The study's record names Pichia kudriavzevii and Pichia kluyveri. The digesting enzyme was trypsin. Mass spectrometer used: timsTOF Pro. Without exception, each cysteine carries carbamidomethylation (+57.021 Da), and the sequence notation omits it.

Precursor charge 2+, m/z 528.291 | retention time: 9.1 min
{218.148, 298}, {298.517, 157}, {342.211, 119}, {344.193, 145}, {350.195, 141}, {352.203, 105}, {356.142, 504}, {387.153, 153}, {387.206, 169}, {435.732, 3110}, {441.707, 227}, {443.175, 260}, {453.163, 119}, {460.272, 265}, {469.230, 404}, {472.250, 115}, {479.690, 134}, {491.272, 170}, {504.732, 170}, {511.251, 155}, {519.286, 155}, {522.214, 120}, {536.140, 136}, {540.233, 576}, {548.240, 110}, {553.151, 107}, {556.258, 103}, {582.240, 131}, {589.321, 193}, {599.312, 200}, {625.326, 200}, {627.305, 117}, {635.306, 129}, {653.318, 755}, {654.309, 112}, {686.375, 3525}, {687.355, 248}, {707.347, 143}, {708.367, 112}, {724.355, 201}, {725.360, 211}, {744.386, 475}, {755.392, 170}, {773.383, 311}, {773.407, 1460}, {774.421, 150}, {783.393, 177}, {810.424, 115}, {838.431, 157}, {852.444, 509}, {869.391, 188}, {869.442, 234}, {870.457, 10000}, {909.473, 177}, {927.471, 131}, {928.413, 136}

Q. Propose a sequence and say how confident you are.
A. GKPSPEEIAK, 99%

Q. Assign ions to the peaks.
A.
y2	218.148
b4-H2O	352.203
y7 2+	387.206
y8 2+	435.732
internal SPEE	443.175
y4	460.272
internal PEEI	469.230
y9-NH3 2+	491.272
prec-H2O 2+	519.286
internal PSPEE	540.233
y5	589.321
internal PSPEEI	653.318
y6	686.375
b7-H2O	707.347
b7	725.360
y7-H2O	755.392
y7	773.407
b8	838.431
y8-H2O	852.444
y8	870.457
b9	909.473